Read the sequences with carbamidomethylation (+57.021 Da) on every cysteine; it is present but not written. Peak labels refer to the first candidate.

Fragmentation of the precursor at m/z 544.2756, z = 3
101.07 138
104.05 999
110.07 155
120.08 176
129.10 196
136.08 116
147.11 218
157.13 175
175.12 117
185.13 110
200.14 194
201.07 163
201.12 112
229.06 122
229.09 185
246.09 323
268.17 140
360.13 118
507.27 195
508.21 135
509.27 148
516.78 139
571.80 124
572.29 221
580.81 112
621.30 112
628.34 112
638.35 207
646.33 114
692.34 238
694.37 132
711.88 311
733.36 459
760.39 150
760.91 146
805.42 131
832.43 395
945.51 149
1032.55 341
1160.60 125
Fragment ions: none
Top candidate: no reliable match

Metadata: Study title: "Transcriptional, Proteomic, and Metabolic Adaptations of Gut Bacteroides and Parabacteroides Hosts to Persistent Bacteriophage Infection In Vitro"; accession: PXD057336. Digestion: trypsin. Note that the data were acquired on Orbitrap Exploris 480 with HCD fragmentation.